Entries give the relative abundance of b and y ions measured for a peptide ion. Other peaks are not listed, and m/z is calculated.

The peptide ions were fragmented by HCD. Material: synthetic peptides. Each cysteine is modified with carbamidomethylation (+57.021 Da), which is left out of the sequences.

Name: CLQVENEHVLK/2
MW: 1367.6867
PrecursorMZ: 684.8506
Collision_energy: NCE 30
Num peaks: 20
147.11 23 y1
260.20 20 y2
274.12 63 b2
359.27 13 y3
402.18 76 b3
496.32 19 y4
501.25 8 b4
505.72 3 b8^2
548.29 7 y9^2
604.84 4 y10^2
625.37 9 y5
739.41 31 y6
868.45 80 y7
873.38 3 b7
967.52 100 y8
1010.44 11 b8
1095.58 80 y9
1109.50 12 b9
1208.66 3 y10
1222.59 7 b10

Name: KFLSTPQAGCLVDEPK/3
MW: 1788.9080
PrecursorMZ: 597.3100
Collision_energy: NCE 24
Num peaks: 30
147.11 13 y1
244.17 40 y2
350.70 7 y6^2
373.21 7 y3
389.25 20 b3
401.73 27 b7^2
430.71 27 y7^2
437.25 27 b8^2
459.22 13 y8^2
465.76 20 b9^2
476.29 7 b4
488.24 47 y4
494.74 13 y9^2
545.77 7 b10^2
577.33 80 b5
587.30 100 y5
602.31 13 b11^2
607.30 80 y11^2
651.85 7 b12^2
657.82 7 y12^2
674.39 7 b6
700.39 67 y6
802.45 47 b7
822.41 27 b15^2
860.42 33 y7
873.48 13 b8
917.44 73 y8
930.50 20 b9
988.48 60 y9
1090.54 13 b10

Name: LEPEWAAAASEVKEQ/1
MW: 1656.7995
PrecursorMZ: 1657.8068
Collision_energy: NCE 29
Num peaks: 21
404.21 20 y3
503.28 15 y4
632.33 4 y5
655.31 7 b5
719.36 31 y6
726.35 13 b6
790.39 33 y7
797.38 23 b7
861.43 35 y8
868.42 34 b8
932.47 32 y9
939.46 44 b9
1003.51 22 y10
1026.49 18 b10
1155.53 19 b11
1189.58 21 y11
1254.60 39 b12
1382.70 10 b13
1415.68 100 y13
1511.74 71 b14
1544.72 4 y14

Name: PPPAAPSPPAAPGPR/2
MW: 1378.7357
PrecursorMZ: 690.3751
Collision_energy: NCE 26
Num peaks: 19
195.11 7 b2
363.20 4 b4
381.72 3 y8^2
426.25 2 y4
434.24 22 b5
473.76 4 y10^2
509.28 3 y11^2
593.32 19 y13^2
618.32 2 b7
641.85 100 y14^2
665.37 2 y7
762.43 7 y8
849.46 2 y9
946.51 41 y10
954.50 3 b11
1017.55 6 y11
1088.58 2 y12
1185.64 24 y13
1282.69 2 y14

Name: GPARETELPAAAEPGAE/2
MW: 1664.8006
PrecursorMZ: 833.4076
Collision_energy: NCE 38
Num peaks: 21
148.06 16 y1
155.08 37 b2
219.10 15 y2
226.12 43 b3
276.12 12 y3
373.17 100 y4
382.22 4 b4
427.72 2 b8^2
476.25 6 b9^2
502.21 1 y5
511.26 2 b5
511.77 4 b10^2
547.29 3 b11^2
612.31 2 b6
741.35 20 b7
812.38 2 y9
854.44 14 b8
1022.53 4 b10
1093.56 5 b11
1164.60 6 b12
1293.64 22 b13

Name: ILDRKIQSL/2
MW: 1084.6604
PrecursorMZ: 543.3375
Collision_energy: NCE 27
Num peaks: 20
132.10 15 y1
219.13 27 y2
227.18 20 b2
342.20 9 b3
347.19 17 y3
370.24 3 b6^2
372.74 20 y6^2
430.25 13 y7^2
434.27 40 b7^2
460.28 4 y4
477.79 55 b8^2
486.80 100 y8^2
498.30 5 b4
588.37 4 y5
626.40 16 b5
739.48 39 b6
744.47 12 y6
859.50 43 y7
867.54 36 b7
972.58 15 y8

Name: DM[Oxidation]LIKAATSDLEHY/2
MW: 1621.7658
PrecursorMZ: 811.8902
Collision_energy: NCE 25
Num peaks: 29
182.08 3 y1
263.07 30 b2
319.14 65 y2
376.15 61 b3
448.18 11 y3
489.24 29 b4
531.76 2 b10^2
561.27 19 y4
567.77 8 y10^2
617.33 3 b5
624.32 4 y11^2
676.29 4 y5
680.86 16 y12^2
688.37 15 b6
721.35 100 b13^2
754.38 41 y13^2
759.41 11 b7
763.33 8 y6
860.45 4 b8
864.37 14 y7
935.41 22 y8
947.49 2 b9
1006.45 39 y9
1062.51 12 b10
1134.54 40 y10
1175.60 3 b11
1247.63 9 y11
1304.64 21 b12
1360.71 3 y12

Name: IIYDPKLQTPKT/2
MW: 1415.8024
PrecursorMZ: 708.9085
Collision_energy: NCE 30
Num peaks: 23
120.07 5 y1
227.18 90 b2
248.16 11 y2
345.21 45 y3
390.24 6 b3
446.26 14 y4
456.78 66 y8^2
505.27 19 b4
514.29 7 y9^2
574.32 7 y5
585.33 5 b10^2
595.82 49 y10^2
652.37 26 y11^2
687.40 12 y6
730.41 3 b6
815.50 5 y7
843.50 5 b7
912.55 100 y8
971.56 7 b8
1027.58 24 y9
1072.60 21 b9
1190.64 54 y10
1303.73 3 y11

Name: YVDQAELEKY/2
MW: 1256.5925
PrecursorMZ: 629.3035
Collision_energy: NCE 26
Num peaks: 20
182.08 8 y1
263.14 44 b2
310.18 21 y2
378.17 11 b3
439.22 8 y3
498.24 2 y8^2
506.22 4 b4
538.77 1 b9^2
547.77 2 y9^2
552.30 11 y4
577.26 5 b5
681.35 11 y5
706.30 5 b6
752.38 18 y6
819.39 4 b7
880.44 11 y7
948.43 6 b8
995.47 100 y8
1076.53 2 b9
1094.54 12 y9

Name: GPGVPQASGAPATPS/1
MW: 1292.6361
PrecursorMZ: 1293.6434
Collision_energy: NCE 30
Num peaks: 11
203.10 9 y2
472.24 52 y5
536.28 14 b6
543.28 12 y6
607.32 32 b7
694.35 13 b8
751.37 17 b9
822.41 100 b10
983.48 97 y11
990.50 19 b12
1091.55 43 b13

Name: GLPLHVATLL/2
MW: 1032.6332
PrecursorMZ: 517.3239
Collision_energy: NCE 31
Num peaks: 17
132.10 100 y1
171.11 30 b2
245.19 42 y2
259.66 3 b5^2
268.17 7 b3
346.23 3 y3
395.23 4 b8^2
417.27 3 y4
432.27 38 y8^2
518.31 39 b5
617.38 17 b6
653.40 9 y6
688.41 23 b7
766.48 3 y7
789.46 70 b8
863.53 54 y8
902.55 29 b9

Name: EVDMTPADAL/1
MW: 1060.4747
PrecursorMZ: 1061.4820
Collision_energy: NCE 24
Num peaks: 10
344.15 1 b3
475.19 3 b4
486.26 100 y5
576.23 16 b5
587.30 11 y6
718.34 2 y7
744.32 4 b7
833.37 2 y8
859.35 6 b8
930.39 15 b9

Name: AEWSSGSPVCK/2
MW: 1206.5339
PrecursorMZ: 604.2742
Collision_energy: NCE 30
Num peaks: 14
147.11 17 y1
201.09 31 b2
307.14 26 y2
387.17 12 b3
406.21 4 y3
474.20 6 b4
503.26 41 y4
504.23 14 y9^2
590.30 12 y5
647.32 34 y6
705.28 2 b7
734.35 67 y7
821.38 100 y8
1007.46 37 y9